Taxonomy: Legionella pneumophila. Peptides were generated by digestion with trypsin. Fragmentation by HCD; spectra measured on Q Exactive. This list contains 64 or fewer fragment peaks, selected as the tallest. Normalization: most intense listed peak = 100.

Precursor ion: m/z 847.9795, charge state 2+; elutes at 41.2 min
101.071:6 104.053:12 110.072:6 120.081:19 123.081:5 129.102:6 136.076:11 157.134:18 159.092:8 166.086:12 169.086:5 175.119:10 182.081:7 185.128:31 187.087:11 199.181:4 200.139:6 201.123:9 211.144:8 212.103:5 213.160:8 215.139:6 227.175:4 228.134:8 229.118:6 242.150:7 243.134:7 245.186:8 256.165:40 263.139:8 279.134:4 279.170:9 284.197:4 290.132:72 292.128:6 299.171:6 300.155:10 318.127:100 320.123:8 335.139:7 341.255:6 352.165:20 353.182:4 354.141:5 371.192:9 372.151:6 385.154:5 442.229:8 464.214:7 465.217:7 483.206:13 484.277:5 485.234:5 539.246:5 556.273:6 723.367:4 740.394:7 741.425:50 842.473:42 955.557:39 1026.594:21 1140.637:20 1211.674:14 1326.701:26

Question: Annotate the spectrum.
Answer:
175.119	y1 +R
741.425	y6
842.473	y7 +T
955.557	y8 +L
1026.594	y9 +A
1140.637	y10 +N
1211.674	y11 +A
1326.701	y12 +D
185.128	b2 +AL
256.165	b3 +A
484.277	b5 +ID
740.394	b8 +ANA
723.367	b8-NH3
157.134	a2
299.171	int. NAL
300.155	int. AID
371.192	int. AIDA
372.151	int. DANA

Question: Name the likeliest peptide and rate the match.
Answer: ALAIDANALTPNELIR
Estimated probability: 0.99

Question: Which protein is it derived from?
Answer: NAD-glutamate dehydrogenase (JBJ86_06745, A0AAN5PHG6), residues 585 to 600.

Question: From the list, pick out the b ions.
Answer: b2, b3, b5 and b8.

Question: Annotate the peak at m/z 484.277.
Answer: The identity of the m/z 484.277 peak is b5: the first 5 residues (ALAID), charge 1+.

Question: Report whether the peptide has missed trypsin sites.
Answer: None.